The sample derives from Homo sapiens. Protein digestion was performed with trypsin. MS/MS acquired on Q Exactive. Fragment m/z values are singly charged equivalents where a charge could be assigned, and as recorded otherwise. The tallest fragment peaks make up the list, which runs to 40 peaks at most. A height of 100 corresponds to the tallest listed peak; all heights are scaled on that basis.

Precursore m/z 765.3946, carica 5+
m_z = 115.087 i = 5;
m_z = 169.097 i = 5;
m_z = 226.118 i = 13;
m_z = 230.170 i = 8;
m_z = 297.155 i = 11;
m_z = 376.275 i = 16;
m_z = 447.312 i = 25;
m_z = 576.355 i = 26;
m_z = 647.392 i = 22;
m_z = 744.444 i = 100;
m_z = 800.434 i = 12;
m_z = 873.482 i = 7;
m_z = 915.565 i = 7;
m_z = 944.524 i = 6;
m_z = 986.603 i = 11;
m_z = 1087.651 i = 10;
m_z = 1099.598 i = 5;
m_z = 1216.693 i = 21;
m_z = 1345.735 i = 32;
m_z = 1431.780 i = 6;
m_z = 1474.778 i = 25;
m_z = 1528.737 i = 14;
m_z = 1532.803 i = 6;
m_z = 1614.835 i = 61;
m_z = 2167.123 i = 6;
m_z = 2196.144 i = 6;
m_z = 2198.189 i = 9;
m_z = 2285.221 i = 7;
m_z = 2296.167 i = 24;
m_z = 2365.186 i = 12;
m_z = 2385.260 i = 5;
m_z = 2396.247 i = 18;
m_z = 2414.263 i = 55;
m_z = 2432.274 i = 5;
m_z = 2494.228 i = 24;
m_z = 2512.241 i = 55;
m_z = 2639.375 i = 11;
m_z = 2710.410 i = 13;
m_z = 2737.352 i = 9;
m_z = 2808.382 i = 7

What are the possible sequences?
(tmt)-K(tmt)AEGAATEEEGT(ph)PK(tmt)ESEPQAAAEPAEAK(tmt)
Est. probability: 0.98

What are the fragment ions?
744.444 -> y_5, 1614.835 -> b_12-98, 2414.263 -> b_17-98, 2512.241 -> b_17, 1345.735 -> b_9, 576.355 -> y_3, 447.312 -> y_2, 1474.778 -> b_10, 2296.167 -> b_15, 2494.228 -> b_17-18, 647.392 -> y_4, 1216.693 -> b_8, 376.275 -> y_1, 2710.410 -> b_20-98, 226.118 -> int(PQ), 2365.186 -> b_16-18, 800.434 -> int(PK(tmt)ESE), 986.603 -> b_6, 2639.375 -> b_19-98, 297.155 -> int(PQA), 1087.651 -> b_7, 2198.189 -> b_15-98, 2737.352 -> b_19, 230.170 -> tag ion, 873.482 -> y_6, 2285.221 -> b_16-98, 915.565 -> b_5, 2808.382 -> b_20, 2167.123 -> b_14, 944.524 -> y_7, 169.097 -> int(PA), 1099.598 -> b_15-98(2+)

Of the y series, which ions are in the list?
y1, y2, y3, y4, y5, y6 and y7.

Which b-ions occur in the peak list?
b5, b6, b7, b8, b9, b10, b14, b15, b17, b19 and b20.